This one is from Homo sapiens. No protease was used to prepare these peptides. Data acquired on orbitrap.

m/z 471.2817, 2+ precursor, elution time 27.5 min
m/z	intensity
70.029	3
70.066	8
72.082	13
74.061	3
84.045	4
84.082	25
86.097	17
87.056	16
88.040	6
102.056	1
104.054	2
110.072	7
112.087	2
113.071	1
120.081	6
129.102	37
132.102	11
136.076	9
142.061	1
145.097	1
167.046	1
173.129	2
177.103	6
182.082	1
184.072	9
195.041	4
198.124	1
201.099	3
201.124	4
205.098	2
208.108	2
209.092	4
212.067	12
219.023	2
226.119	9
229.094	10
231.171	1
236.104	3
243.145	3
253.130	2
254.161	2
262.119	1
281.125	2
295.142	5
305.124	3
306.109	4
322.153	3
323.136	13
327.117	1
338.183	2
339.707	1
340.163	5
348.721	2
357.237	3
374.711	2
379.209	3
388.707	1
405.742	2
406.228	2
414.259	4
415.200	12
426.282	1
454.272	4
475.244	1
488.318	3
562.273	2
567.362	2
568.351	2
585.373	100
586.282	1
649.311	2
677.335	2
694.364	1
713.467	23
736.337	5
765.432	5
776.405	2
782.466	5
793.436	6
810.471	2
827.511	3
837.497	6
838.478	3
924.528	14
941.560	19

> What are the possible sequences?
  NNKPRTVL (firm, 99%)

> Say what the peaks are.
70.07 is immonium P; 72.08 is immonium V; 74.06 is immonium T; 84.08 is immonium K-NH3; 86.10 is immonium L/I; 87.06 is a1; 112.09 is immonium R-NH3; 132.10 is y1; 173.13 is int(TV-CO); 201.10 is a2; 201.12 is int(TV); 212.07 is b2-NH3; 229.09 is b2; 231.17 is y2; 243.15 is int(NK); 254.16 is int(PR); 340.16 is b3-NH3; 348.72 is y6-NH3²⁺; 357.24 is y6²⁺; 405.74 is y7-NH3²⁺; 414.26 is y7²⁺; 488.32 is y4; 567.36 is y5-H2O; 568.35 is y5-NH3; 585.37 is y5; 694.36 is b6-NH3; 713.47 is y6; 793.44 is b7-NH3; 827.51 is y7; 941.56 is precursor

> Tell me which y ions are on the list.
y1, y2, y4, y5, y6 and y7.

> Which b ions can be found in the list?
b2.

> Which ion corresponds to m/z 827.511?
m/z 827.511 represents y7, namely the last 7 residues (NKPRTVL), charge 1+.